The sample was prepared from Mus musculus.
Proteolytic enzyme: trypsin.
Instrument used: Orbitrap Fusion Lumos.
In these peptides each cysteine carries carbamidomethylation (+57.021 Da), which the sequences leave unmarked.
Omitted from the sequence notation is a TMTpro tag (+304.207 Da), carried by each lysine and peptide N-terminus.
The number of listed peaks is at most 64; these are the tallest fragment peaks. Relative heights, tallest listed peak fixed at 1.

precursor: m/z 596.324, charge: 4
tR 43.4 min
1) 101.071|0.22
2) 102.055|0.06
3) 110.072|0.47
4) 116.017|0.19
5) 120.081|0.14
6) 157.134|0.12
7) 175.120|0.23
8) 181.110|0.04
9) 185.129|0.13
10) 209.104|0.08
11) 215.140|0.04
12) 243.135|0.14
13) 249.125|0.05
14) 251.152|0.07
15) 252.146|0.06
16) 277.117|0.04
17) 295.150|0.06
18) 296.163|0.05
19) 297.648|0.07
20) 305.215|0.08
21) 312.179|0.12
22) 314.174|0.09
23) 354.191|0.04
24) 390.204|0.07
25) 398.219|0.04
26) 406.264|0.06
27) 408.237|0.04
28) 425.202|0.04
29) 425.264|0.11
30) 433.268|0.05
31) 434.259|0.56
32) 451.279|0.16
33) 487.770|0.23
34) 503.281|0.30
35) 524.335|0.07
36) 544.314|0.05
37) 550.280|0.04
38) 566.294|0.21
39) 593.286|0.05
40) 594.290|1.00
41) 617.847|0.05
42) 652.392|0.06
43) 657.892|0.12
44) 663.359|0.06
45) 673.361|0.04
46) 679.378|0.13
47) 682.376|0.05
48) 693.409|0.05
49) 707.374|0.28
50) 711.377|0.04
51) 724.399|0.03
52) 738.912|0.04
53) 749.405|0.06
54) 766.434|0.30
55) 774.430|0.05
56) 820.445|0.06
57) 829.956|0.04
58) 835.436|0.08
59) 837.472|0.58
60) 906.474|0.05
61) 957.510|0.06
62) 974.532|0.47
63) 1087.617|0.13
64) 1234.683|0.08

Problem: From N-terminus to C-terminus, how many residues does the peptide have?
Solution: Its length is 17 residues.

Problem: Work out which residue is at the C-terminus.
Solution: Arginine (R).

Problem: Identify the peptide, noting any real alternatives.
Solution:
1. ECLQALEFLHANQVIHR (very strong)

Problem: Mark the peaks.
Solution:
* 594.290 = b2
* 837.472 = y7
* 434.259 = b1
* 110.072 = imm H
* 974.532 = y8
* 766.434 = y6
* 707.374 = b3
* 487.770 = y8++
* 175.120 = y1
* 101.071 = imm Q
* 566.294 = a2
* 243.135 = int LE
* 120.081 = imm F
* 1087.617 = y9
* 679.378 = a3
* 185.129 = int AL
* 312.179 = y2
* 157.134 = int AL-CO
* 425.264 = y3
* 314.174 = int ALE
* 209.104 = int HA
* 835.436 = b4
* 305.215 = tag ion
* 1234.683 = y10
* 524.335 = y4
* 390.204 = int LEF
* 251.152 = int LH
* 957.510 = y8-NH3
* 820.445 = y7-NH3
* 652.392 = y5
* 749.405 = y6-NH3
* 102.055 = imm E
* 406.264 = a1
* 295.150 = y2-NH3
* 296.163 = int ALE-H2O
* 249.125 = int EF-CO
* 906.474 = b5
* 617.847 = y10++
* 544.314 = y9++
* 774.430 = y13++
* 215.140 = int LE-CO
* 673.361 = y11-H2O++
* 398.219 = int FLH
* 277.117 = int EF
* 738.912 = y12++
* 181.110 = int HA-CO
* 408.237 = y3-NH3